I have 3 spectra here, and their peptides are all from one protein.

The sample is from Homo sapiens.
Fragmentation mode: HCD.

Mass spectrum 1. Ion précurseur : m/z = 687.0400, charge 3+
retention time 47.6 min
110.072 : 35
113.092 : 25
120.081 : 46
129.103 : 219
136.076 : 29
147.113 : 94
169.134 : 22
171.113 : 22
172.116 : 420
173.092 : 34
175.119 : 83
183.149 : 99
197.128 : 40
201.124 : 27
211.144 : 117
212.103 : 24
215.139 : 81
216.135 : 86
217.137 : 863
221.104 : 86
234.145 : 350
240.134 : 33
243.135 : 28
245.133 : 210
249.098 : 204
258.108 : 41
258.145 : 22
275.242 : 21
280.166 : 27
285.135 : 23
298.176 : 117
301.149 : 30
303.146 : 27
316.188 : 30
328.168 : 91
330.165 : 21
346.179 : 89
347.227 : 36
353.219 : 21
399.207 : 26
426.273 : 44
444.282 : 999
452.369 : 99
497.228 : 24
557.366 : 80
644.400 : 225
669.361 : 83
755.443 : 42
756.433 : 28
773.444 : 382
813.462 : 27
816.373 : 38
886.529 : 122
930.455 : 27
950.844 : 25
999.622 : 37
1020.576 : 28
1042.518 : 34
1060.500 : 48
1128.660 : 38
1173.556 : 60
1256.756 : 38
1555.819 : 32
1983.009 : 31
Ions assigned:
129.103	y1-H2O
147.113	y1
173.092	TA internal
183.149	LP-CO internal
197.128	LT-H2O internal
201.124	SL internal
211.144	LP internal
215.139	LT internal
216.135	y2-H2O
217.137	a2
234.145	y2
240.134	EK-H2O internal
243.135	EL internal
245.133	b2
258.108	QE internal
258.145	EK internal
280.166	SLP-H2O internal
298.176	SLP internal
301.149	TAQ internal
328.168	b3-H2O
330.165	LES internal
346.179	b3
347.227	y3
399.207	b4-H2O
426.273	y4-H2O
444.282	y4
557.366	y5
644.400	y6
773.444	y7
886.529	y8
999.622	y9
1060.500	b9
1128.660	y10
1256.756	y11
Sequence: MLTAQEEKELLESLPLSK
Confidence: 99%

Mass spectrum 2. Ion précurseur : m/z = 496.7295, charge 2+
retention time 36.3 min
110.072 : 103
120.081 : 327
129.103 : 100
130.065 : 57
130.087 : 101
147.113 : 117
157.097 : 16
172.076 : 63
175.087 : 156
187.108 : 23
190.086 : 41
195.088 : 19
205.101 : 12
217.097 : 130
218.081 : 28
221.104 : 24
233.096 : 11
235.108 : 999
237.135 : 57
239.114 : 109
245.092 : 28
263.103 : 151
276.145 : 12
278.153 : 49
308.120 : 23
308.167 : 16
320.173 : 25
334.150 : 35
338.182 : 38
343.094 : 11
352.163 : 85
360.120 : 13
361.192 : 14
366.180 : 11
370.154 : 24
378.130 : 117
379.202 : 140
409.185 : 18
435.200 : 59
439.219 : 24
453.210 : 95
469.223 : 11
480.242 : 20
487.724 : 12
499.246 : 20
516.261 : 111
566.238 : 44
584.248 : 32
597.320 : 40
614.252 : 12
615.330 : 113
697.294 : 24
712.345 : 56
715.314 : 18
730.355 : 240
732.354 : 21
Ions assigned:
110.072	imm. H
120.081	imm. F
129.103	y1-H2O
130.087	y1-NH3
147.113	y1
205.101	TM-CO internal
221.104	HT-H2O internal
233.096	TM internal
235.108	a2
237.135	VH internal
239.114	HT internal
245.092	b2-H2O
263.103	b2
278.153	y2
308.167	y5²⁺
320.173	VHT-H2O internal
338.182	VHT internal
352.163	DVH internal
360.120	b3-H2O
361.192	y3-H2O
370.154	HTM internal
378.130	b3
379.202	y3
439.219	y7²⁺
453.210	DVHT internal
469.223	VHTM internal
487.724	parent-H2O²⁺
516.261	y4
597.320	y5-H2O
614.252	b5
615.330	y5
697.294	b6-H2O
712.345	y6-H2O
730.355	y6
Sequence: DFDVHTMK
Confidence: 99%

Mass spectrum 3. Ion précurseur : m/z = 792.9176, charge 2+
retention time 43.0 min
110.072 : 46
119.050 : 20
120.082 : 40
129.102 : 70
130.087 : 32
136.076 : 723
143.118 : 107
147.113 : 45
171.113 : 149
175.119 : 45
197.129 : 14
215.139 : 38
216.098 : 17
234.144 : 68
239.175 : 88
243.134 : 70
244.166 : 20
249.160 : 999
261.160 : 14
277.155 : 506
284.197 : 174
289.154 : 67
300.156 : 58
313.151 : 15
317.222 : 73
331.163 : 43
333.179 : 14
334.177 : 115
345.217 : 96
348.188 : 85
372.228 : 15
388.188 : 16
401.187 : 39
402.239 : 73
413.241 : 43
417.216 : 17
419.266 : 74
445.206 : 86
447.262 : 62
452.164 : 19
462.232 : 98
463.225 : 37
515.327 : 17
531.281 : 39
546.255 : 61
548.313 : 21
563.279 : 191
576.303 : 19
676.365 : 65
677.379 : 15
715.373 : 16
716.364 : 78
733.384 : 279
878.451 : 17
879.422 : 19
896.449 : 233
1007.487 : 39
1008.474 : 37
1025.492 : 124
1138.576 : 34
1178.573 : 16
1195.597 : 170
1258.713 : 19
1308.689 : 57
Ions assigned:
129.102	y1-H2O
130.087	y1-NH3
136.076	imm. Y
143.118	IG-CO internal
147.113	y1
171.113	IG internal
197.129	LT-H2O internal
215.139	LT internal
216.098	TN internal
234.144	y2
243.134	LE internal
249.160	a2
277.155	b2
284.197	IGL internal
300.156	GLE internal
331.163	y3-NH3
334.177	YIG internal
348.188	y3
372.228	b3-H2O
413.241	IGLE internal
419.266	a4
445.206	y4-NH3
447.262	b4
462.232	y4
546.255	y5-NH3
563.279	y5
676.365	y6
715.373	y7-H2O
716.364	y7-NH3
733.384	y7
879.422	y8-NH3
896.449	y8
1007.487	y9-H2O
1008.474	y9-NH3
1025.492	y9
1138.576	y10
1178.573	y11-NH3
1195.597	y11
1308.689	y12
Sequence: LYIGLEYGLTNNSK
Confidence: 99%

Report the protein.
Cell division cycle protein 16 homolog (CDC16, Q13042).

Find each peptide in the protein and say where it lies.
MLTAQEEKELLESLPLSK (175-192), LYIGLEYGLTNNSK (372-385), DFDVHTMK (546-553).

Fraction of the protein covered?
That is 40 of 620 residues, so 6%.